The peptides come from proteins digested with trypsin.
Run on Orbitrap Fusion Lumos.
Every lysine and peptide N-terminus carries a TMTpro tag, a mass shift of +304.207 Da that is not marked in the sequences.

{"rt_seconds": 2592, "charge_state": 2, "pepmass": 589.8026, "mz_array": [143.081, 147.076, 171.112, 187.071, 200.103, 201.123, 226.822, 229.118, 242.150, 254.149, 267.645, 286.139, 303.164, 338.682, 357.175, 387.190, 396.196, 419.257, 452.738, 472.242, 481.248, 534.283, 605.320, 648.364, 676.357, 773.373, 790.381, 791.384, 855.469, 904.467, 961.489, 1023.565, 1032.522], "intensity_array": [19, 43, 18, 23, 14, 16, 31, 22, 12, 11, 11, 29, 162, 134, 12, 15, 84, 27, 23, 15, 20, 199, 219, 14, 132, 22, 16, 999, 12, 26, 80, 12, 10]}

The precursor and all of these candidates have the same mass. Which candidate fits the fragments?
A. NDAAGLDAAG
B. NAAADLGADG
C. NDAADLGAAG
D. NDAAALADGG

Option C. The number of matched b and y ions is 7 for A, 1 for B, 9 for C and 4 for D.

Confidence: 0.99
Peak labels:
  147.076 y2
  419.257 b1
  534.283 b2
  605.320 b3
  676.357 b4
  791.384 b5
  904.467 b6
  961.489 b7
  1032.522 b8
  200.103 y3-H2O
  773.373 b5-H2O
  648.364 a4
  143.081 internal AA
  171.112 internal LG
  187.071 internal DA
  201.123 internal DL-CO
  229.118 internal DL
  242.150 internal LGA
  286.139 internal DLG
  357.175 internal ADLG